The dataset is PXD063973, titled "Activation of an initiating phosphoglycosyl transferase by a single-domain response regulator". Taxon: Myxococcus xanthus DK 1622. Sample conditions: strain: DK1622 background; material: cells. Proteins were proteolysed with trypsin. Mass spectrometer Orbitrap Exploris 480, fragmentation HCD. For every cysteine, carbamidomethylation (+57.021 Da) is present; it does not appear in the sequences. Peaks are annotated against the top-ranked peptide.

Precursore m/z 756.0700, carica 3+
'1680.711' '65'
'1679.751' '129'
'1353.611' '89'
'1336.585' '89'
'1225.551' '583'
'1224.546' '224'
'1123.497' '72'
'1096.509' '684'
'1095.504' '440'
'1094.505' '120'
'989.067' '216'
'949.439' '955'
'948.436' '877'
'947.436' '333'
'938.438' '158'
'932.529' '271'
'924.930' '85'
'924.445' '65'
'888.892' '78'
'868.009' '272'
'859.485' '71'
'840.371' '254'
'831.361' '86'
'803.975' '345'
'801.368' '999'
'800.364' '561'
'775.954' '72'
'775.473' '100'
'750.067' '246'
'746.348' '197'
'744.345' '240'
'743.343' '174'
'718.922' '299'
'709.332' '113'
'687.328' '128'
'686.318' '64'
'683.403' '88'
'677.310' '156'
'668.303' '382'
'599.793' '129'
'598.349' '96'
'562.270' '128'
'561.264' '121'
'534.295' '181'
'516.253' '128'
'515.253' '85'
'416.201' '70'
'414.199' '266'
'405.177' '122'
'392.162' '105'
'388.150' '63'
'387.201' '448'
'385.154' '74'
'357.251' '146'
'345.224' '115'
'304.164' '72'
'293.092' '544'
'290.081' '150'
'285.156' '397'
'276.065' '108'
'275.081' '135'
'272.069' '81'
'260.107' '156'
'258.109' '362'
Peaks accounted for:
mz,ion
272.069,b2-H2O
290.081,b2
345.224,y3
385.154,b3-H2O
598.349,y11++
683.403,y13++
718.922,y14++
750.067,prec-H2O+++
803.975,y16++
859.485,y17-NH3++
868.009,y17++
932.529,y18++
989.067,y19++
Putative peptide: ECLEQGIAAVKPGRPISDIGR, 0.99
Molecular formula: C96H164N30O31S
Monoisotopic mass: 2265.1899 Da
Cleavages seen: 8 of 20
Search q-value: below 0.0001